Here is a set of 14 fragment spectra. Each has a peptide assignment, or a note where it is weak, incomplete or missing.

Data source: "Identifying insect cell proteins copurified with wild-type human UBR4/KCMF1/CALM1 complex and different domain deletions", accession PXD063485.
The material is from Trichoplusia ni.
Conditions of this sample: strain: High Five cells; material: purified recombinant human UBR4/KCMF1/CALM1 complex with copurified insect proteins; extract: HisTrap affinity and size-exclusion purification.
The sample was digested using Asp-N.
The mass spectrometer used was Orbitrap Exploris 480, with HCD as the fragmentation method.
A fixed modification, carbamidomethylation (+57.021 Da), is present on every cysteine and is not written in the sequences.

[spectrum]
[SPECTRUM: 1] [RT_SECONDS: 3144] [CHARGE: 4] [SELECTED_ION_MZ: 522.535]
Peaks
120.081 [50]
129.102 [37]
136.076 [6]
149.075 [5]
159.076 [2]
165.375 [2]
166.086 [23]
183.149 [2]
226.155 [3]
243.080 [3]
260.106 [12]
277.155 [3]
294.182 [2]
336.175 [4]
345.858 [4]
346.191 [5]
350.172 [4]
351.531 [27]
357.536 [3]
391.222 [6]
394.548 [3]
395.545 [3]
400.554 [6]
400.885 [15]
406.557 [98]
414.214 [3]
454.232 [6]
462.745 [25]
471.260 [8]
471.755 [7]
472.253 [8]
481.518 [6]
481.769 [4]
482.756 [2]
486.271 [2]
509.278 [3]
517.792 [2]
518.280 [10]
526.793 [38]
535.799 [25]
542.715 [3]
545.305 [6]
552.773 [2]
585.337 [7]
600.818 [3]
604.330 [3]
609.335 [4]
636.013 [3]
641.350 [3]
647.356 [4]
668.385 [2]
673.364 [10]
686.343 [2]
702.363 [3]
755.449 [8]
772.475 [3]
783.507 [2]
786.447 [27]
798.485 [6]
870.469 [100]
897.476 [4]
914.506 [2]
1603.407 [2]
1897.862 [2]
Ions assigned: 166.086 [y1] | 294.182 [y2] | 482.756 [y7 2+] | 609.335 [y9 2+] | 406.557 [y9 3+] | 702.363 [y11 2+] | 472.253 [b4] | 585.337 [b5] | 755.449 [b7] | 870.469 [b8] | 897.476 [b15 2+] | 641.350 [b16 3+] | 277.155 [y2-NH3] | 600.818 [y9-NH3 2+] | 518.280 [prec-NH3 4+] | 226.155 [internal PK] | 120.081 [immonium F]
Sequence: DRSLLVADPRRCEPKKF (0.99)

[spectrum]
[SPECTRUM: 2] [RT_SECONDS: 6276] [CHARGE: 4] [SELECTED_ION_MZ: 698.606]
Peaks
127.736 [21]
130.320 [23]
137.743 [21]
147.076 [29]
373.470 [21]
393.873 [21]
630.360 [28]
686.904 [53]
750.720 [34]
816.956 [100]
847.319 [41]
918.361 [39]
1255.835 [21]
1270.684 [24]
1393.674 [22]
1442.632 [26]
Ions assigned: 147.076 [y1] | 847.319 [y7] | 918.361 [y8] | 630.360 [b12 2+] | 686.904 [b13 2+] | 816.956 [b15 2+]
Sequence: GSIVDKGSVLRFLPYLQAGMQHSCQ (0.90)

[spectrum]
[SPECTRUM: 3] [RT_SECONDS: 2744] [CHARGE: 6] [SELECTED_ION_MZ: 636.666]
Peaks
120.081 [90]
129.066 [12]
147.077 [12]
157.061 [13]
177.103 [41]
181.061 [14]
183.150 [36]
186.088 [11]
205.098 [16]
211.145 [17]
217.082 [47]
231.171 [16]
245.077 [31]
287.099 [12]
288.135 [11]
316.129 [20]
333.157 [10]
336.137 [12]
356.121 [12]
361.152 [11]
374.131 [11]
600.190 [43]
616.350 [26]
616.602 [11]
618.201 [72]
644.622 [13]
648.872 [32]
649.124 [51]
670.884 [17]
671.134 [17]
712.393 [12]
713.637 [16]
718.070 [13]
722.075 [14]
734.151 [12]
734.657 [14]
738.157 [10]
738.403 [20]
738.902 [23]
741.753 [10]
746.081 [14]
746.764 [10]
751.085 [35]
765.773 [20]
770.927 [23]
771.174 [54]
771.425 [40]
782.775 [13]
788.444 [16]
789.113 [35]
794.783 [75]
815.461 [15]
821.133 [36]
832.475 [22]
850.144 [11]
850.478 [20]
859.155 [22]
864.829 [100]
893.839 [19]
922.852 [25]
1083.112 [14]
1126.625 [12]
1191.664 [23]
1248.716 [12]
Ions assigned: 231.171 [y2] | 746.764 [y19 3+] | 765.773 [y20 3+] | 1191.664 [y21 2+] | 794.783 [y21 3+] | 832.475 [y22 3+] | 864.829 [y23 3+] | 893.839 [y24 3+] | 922.852 [y25 3+] | 245.077 [b2] | 618.201 [b6] | 600.190 [b6-H2O] | 217.082 [a2] | 287.099 [internal N(deam)GN] | 333.157 [internal QGF] | 374.131 [internal N(deam)GNS] | 120.081 [immonium F]
Sequence: DEN(deam)GNSVQGFSSPLSGSSQHKKPRRKKSSKNETVI (0.55); DENGNSVQGFSSPLSGSSQHKKPRRKKSSKNETVI isolated at M+1 (0.20); DENGN(deam)SVQGFSSPLSGSSQHKKPRRKKSSKNETVI (0.10); something unlisted (0.15)

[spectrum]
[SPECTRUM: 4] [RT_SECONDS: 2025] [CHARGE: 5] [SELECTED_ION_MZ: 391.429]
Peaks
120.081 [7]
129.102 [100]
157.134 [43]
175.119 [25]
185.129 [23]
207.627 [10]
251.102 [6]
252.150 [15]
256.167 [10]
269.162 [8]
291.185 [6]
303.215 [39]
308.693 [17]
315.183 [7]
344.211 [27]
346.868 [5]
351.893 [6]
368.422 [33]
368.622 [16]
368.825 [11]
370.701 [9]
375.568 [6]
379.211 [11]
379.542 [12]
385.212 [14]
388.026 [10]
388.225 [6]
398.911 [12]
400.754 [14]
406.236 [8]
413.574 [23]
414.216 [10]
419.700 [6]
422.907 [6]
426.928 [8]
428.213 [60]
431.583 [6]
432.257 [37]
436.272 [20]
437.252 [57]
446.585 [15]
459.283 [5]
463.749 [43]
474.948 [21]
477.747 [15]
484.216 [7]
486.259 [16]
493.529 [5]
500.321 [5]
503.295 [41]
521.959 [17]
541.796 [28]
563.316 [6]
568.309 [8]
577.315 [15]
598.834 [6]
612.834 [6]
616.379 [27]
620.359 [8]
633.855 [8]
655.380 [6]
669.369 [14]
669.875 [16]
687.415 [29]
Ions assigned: 175.119 [y1] | 303.215 [y2] | 432.257 [y3] | 503.295 [y4] | 252.150 [y4 2+] | 616.379 [y5] | 308.693 [y5 2+] | 687.415 [y6] | 344.211 [y6 2+] | 400.754 [y7 2+] | 436.272 [y8 2+] | 291.185 [y8 3+] | 500.321 [y9 2+] | 368.422 [y16 5+] | 428.213 [b7 2+] | 477.747 [b8 2+] | 541.796 [b9 2+] | 577.315 [b10 2+] | 385.212 [b10 3+] | 633.855 [b11 2+] | 422.907 [b11 3+] | 669.369 [b12 2+] | 446.585 [b12 3+] | 207.627 [y3-H2O 2+] | 655.380 [y12-NH3 2+] | 419.700 [b7-NH3 2+] | 568.309 [b10-H2O 2+] | 388.026 [prec-NH3 5+] | 157.134 [internal AL-CO] | 185.129 [internal AL] | 256.167 [internal ALA] | 368.622 [y16 5+ isotope] | 368.825 [y16 5+ 2nd isotope] | 388.225 [prec-NH3 5+ isotope] | 669.875 [b12 2+ isotope]
Sequence: DQARRNNVKALALAEKR (0.99)

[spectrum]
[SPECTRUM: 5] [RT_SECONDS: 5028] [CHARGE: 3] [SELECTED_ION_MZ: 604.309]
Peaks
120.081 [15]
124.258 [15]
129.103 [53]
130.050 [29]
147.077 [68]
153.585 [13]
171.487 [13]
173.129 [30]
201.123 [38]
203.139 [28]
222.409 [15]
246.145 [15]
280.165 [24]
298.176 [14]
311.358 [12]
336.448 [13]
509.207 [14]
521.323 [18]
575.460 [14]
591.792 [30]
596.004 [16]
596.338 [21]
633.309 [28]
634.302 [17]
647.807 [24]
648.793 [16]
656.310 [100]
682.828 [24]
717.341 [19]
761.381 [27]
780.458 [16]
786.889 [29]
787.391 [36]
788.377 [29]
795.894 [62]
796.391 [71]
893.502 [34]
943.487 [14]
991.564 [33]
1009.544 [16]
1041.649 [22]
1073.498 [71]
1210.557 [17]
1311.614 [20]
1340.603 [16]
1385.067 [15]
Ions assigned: 203.139 [y2] | 717.341 [b6] | 788.377 [b7] | 1073.498 [b10] | 1210.557 [b11] | 1311.614 [b12] | 656.310 [b12 2+] | 761.381 [b14 2+] | 647.807 [b12-NH3 2+] | 795.894 [b15-H2O 2+] | 796.391 [b15-NH3 2+] | 280.165 [internal PLS-H2O] | 298.176 [internal PLS]
Sequence: DVNRMTALGDHTPLSLA (0.90)

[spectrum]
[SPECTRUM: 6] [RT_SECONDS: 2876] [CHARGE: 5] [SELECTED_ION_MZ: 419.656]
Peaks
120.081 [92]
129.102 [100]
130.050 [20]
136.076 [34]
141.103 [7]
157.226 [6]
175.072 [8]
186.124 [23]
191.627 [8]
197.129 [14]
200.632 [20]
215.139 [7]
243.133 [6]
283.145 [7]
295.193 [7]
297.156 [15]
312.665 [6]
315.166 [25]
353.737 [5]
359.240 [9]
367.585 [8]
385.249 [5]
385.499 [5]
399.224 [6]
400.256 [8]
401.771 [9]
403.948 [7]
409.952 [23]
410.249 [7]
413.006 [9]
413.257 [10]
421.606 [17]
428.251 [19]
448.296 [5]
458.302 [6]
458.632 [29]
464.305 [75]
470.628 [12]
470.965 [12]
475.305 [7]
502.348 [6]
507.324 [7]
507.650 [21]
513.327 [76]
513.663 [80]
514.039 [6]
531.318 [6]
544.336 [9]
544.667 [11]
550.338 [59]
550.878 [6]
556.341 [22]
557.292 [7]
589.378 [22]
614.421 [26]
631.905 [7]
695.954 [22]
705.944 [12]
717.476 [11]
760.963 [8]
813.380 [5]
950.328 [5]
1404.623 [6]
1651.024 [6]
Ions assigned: 502.348 [y4] | 589.378 [y5] | 295.193 [y5 2+] | 197.129 [y5 3+] | 717.476 [y6] | 359.240 [y6 2+] | 614.421 [y10 2+] | 409.952 [y10 3+] | 695.954 [y11 2+] | 464.305 [y11 3+] | 513.327 [y12 3+] | 556.341 [y13 3+] | 186.124 [b2] | 315.166 [b3] | 428.251 [b4] | 557.292 [b5] | 129.102 [y1-H2O] | 297.156 [b3-H2O] | 400.256 [a4] | 215.139 [internal EL-CO] | 243.133 [internal EL] | 120.081 [immonium F] | 136.076 [immonium Y] | 513.663 [y12 3+ isotope]
Sequence: GKELEFYLRKIKSKRAK (0.99)

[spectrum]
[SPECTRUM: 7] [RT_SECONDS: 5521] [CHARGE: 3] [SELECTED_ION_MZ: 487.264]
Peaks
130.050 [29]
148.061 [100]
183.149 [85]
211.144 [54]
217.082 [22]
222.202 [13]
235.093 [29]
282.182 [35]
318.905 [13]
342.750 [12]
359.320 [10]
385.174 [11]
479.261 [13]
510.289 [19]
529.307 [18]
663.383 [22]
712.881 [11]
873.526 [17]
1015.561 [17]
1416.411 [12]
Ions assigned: 148.061 [y1] | 235.093 [y2] | 211.144 [b2] | 282.182 [b3] | 510.289 [b5] | 873.526 [b8] | 529.307 [b10 2+] | 130.050 [y1-H2O] | 217.082 [y2-H2O] | 385.174 [y4-H2O] | 183.149 [a2] | 479.261 [internal DLLH]
Sequence: PLAIDLLHPSPASE (0.99)

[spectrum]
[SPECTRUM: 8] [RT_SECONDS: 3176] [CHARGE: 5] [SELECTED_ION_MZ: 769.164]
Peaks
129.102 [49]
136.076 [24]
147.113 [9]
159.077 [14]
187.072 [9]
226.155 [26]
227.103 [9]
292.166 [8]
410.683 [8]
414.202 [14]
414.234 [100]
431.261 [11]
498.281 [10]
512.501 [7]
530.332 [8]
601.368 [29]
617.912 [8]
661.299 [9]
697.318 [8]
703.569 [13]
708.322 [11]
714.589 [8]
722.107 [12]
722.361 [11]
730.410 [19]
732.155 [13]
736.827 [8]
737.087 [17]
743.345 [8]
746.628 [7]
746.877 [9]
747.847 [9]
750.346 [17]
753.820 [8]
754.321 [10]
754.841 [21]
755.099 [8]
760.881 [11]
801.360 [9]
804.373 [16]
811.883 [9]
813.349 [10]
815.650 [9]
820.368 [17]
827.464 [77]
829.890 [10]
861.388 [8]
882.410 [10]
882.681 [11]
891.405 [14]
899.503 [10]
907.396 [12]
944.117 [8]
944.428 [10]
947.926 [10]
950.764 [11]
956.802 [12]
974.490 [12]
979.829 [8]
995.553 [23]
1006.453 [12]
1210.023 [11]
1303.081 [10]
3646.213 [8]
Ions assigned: 147.113 [y1] | 431.261 [y4] | 530.332 [y5] | 601.368 [y6] | 730.410 [y7] | 827.464 [y8] | 414.234 [y8 2+] | 995.553 [y10] | 498.281 [y10 2+] | 974.490 [y19 2+] | 187.072 [b2] | 753.820 [b13 2+] | 947.926 [b16 2+] | 661.299 [b17 3+] | 801.360 [b21 3+] | 129.102 [y1-H2O] | 159.077 [a2] | 226.155 [internal PK] | 227.103 [internal EP] | 292.166 [internal YK] | 136.076 [immonium Y] | 754.321 [b13 2+ isotope]
Sequence: DAPKNDN(deam)QDYKSEPYKSESGFKSTEPAPEAVGQVK (0.40); DAPKN(deam)DNQDYKSEPYKSESGFKSTEPAPEAVGQVK (0.35); DAPKNDNQ(deam)DYKSEPYKSESGFKSTEPAPEAVGQVK (0.05); something unlisted (0.20)

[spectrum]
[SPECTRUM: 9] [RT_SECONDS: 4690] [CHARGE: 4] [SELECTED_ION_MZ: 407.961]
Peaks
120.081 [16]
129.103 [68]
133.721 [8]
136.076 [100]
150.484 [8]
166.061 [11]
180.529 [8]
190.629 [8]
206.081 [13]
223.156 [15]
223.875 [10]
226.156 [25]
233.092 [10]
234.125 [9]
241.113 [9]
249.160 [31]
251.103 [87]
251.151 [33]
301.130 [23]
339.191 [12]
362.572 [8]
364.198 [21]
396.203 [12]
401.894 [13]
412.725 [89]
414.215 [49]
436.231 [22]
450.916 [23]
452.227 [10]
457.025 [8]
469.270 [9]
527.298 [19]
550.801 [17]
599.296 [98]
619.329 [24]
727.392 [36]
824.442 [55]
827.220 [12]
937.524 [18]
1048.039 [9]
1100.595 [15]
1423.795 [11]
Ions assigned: 436.231 [y3] | 599.296 [y4] | 727.392 [y5] | 364.198 [y5 2+] | 824.442 [y6] | 412.725 [y6 2+] | 937.524 [y7] | 469.270 [y7 2+] | 1100.595 [y8] | 550.801 [y8 2+] | 619.329 [y9 2+] | 450.916 [y10 3+] | 251.103 [a2] | 223.156 [internal LH-CO] | 226.156 [internal PK] | 251.151 [internal LH] | 301.130 [internal HY] | 414.215 [internal YLH] | 527.298 [internal LHYL] | 120.081 [immonium F] | 136.076 [immonium Y]
Sequence: DYLHYLPKYNRF (0.99)

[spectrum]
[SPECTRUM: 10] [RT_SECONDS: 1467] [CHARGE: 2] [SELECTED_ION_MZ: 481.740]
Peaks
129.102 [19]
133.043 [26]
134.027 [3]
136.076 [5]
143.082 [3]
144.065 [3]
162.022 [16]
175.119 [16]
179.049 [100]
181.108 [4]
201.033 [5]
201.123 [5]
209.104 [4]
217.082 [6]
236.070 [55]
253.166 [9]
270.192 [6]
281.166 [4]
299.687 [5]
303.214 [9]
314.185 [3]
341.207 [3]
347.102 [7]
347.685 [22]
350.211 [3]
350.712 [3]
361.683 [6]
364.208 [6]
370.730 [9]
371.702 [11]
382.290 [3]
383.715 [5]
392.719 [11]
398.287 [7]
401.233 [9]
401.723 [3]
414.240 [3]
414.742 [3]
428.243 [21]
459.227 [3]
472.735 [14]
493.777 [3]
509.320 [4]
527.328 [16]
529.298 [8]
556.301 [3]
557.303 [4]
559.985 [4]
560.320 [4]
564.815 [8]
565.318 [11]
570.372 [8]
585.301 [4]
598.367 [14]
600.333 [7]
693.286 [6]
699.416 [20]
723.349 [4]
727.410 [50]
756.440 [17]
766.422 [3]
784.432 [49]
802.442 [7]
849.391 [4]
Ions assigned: 179.049 [y1] | 236.070 [y2] | 693.286 [y6] | 849.391 [y7] | 270.192 [b2] | 398.287 [b3] | 527.328 [b4] | 598.367 [b5] | 299.687 [b5 2+] | 727.410 [b6] | 364.208 [b6 2+] | 784.432 [b7] | 392.719 [b7 2+] | 347.102 [y3-H2O] | 253.166 [b2-NH3] | 509.320 [b4-H2O] | 766.422 [b7-H2O] | 383.715 [b7-H2O 2+] | 570.372 [a5] | 699.416 [a6] | 756.440 [a7] | 472.735 [prec-H2O 2+] | 133.043 [immonium C(cam)]
Sequence: IRKEAEGC (0.99)

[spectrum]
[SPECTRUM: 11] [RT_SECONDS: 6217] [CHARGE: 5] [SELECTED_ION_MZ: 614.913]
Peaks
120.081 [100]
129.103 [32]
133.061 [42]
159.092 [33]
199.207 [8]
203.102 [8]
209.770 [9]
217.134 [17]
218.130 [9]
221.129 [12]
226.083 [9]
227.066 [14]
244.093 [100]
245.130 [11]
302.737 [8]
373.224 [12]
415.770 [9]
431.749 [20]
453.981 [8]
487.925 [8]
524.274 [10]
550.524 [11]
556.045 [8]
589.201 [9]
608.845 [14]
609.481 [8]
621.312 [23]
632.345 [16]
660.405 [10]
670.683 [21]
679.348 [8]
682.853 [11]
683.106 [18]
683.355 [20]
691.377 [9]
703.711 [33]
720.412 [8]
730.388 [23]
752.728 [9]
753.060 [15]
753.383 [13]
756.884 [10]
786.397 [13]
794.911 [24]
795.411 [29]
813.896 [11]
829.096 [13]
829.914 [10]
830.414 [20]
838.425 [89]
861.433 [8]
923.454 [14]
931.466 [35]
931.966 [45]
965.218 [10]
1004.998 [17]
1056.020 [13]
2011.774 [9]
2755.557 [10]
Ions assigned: 431.749 [y7 2+] | 608.845 [y10 2+] | 730.388 [y12 2+] | 794.911 [y13 2+] | 838.425 [y14 2+] | 931.466 [y15 2+] | 621.312 [y15 3+] | 1004.998 [y16 2+] | 244.093 [b2] | 786.397 [y13-NH3 2+] | 829.914 [y14-NH3 2+] | 226.083 [b2-H2O] | 227.066 [b2-NH3] | 217.134 [internal PF-CO] | 245.130 [internal PF] | 373.224 [internal PFK] | 720.412 [internal PFKVFT] | 120.081 [immonium F] | 159.092 [immonium W] | 795.411 [y13 2+ isotope] | 931.966 [y15 2+ isotope]
Sequence: DQVPFKVFTFWSENEKPEVRRFGVE (0.90)

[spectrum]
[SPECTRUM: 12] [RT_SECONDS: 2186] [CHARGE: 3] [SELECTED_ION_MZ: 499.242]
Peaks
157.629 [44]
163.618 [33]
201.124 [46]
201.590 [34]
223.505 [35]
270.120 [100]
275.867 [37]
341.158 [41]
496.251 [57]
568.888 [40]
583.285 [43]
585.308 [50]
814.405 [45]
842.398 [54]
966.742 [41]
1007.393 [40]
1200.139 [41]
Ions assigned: 270.120 [y2] | 341.158 [y3] | 583.285 [y5] | 842.398 [b7] | 496.251 [b4-H2O] | 201.124 [a2] | 814.405 [a7]
Sequence: EVREAQEALEAHN (0.90)

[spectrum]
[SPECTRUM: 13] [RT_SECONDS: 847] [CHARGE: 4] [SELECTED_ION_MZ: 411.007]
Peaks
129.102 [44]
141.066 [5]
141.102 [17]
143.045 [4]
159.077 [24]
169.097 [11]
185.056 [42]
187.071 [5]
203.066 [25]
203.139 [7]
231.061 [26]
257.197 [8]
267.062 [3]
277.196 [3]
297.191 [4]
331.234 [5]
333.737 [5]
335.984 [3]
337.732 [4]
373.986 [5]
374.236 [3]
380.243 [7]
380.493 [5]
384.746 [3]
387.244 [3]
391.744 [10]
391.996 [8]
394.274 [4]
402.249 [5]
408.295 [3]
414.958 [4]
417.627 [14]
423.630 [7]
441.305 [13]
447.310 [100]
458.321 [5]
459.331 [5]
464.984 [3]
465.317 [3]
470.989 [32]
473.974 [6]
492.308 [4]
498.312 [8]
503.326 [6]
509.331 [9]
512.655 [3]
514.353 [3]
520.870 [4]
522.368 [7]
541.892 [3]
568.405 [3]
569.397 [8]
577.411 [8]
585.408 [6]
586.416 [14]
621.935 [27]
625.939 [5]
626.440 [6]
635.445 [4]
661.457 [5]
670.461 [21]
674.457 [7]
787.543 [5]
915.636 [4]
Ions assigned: 203.139 [y2] | 331.234 [y3] | 459.331 [y4] | 674.457 [y6] | 337.732 [y6 2+] | 787.543 [y7] | 394.274 [y7 2+] | 915.636 [y8] | 458.321 [y8 2+] | 522.368 [y9 2+] | 586.416 [y10 2+] | 621.935 [y11 2+] | 414.958 [y11 3+] | 670.461 [y12 2+] | 447.310 [y12 3+] | 470.989 [y13 3+] | 509.331 [y14 3+] | 231.061 [b2] | 577.411 [y10-H2O 2+] | 661.457 [y12-H2O 2+] | 203.066 [a2] | 141.102 [internal AP-CO] | 159.077 [internal DA-CO] | 169.097 [internal AP] | 187.071 [internal DA] | 257.197 [internal KK] | 297.191 [internal PAK]
Sequence: DDAPAKKKLSKKKLA (0.99)

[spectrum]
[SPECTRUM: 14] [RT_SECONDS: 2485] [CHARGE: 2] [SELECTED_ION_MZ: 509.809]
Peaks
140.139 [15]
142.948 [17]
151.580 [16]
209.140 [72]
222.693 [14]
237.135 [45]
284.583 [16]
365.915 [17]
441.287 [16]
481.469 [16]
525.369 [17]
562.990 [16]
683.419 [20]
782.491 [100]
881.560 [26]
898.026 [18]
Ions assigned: 683.419 [y6] | 782.491 [y7] | 881.560 [y8] | 441.287 [y8 2+] | 237.135 [b2] | 209.140 [a2]
Sequence: HVVQIRPVA (0.85); something unlisted (0.15)